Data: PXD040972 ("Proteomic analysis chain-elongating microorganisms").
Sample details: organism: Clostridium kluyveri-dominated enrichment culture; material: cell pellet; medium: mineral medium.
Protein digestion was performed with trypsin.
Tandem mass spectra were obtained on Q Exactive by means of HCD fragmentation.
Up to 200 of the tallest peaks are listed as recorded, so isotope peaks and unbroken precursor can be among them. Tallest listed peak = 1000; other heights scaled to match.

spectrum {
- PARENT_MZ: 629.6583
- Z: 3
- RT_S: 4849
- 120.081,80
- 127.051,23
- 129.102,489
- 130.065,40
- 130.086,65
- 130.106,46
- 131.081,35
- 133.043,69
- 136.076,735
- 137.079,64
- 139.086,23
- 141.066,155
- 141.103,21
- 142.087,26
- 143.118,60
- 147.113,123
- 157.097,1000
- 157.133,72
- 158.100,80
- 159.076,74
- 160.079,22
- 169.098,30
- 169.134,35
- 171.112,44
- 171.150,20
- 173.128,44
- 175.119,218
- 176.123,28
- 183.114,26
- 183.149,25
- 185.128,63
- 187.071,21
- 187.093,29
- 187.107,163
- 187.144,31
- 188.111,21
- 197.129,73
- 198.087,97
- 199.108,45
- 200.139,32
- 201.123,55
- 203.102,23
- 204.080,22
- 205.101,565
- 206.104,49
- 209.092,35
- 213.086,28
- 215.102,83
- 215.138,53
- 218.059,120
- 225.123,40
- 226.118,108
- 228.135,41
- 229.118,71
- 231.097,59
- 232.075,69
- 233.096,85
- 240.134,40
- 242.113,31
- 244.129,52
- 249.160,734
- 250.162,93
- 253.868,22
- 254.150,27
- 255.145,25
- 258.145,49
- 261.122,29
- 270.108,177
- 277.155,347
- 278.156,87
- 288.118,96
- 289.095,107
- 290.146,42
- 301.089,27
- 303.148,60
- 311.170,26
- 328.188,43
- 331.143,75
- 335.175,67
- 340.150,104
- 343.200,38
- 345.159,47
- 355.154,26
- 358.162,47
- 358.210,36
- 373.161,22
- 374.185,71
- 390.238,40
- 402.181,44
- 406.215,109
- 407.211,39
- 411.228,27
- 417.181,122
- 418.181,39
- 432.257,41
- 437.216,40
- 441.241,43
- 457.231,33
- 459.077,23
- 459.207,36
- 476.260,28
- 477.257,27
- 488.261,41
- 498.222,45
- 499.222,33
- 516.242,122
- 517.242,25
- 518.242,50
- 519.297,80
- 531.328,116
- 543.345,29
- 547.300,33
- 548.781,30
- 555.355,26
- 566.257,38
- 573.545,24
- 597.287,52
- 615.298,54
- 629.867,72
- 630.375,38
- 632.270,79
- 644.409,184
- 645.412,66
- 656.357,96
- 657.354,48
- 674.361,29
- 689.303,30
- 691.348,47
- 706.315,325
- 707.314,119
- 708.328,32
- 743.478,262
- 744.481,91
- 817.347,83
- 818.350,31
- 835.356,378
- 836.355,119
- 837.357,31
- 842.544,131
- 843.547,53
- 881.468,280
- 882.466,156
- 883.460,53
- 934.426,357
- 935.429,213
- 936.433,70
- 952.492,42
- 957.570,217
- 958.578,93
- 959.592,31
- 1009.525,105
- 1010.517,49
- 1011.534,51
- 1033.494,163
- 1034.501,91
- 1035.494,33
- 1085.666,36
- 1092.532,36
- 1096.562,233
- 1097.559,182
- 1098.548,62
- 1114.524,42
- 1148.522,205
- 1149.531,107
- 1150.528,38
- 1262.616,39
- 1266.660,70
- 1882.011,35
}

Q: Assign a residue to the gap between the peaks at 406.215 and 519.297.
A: Spacing 113.082 -> leucine or isoleucine (L/I), residue mass 113.084.

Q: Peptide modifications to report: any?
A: Yes, it carries carbamidomethylation on C5.

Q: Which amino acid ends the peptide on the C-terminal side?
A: Lysine [K].

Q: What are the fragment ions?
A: 147.11: y1; 335.18: y3; 406.22: y4; 519.30: y5; 656.36: y6; 881.47: y8; 441.24: y8^2+; 1009.53: y10; 1096.56: y11; 548.78: y11^2+; 1266.66: y13; 277.16: b2; 390.24: b3; 129.10: y1-H2O; 130.09: y1-NH3; 249.16: a2; 226.12: internal GAP; 240.13: internal GIS-H2O; 258.15: internal GIS; 289.10: internal AC[Carbamidomethyl]G; 331.14: internal C[Carbamidomethyl]GI; 345.16: internal IAC[Carbamidomethyl]; 402.18: internal IAC[Carbamidomethyl]G; 476.26: internal PQHL; 547.30: internal PQHLA; 133.04: Imm-C(cam); 136.08: Imm-Y; 130.11: y1-H2O M+1; 137.08: Imm-Y M+1; 250.16: a2 M+1; 278.16: b2 M+1; 657.35: y6 M+1; 882.47: y8 M+1; 1097.56: y11 M+1

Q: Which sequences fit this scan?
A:
1) LYIAC[Carbamidomethyl]GISGAPQHLAGMK (99%)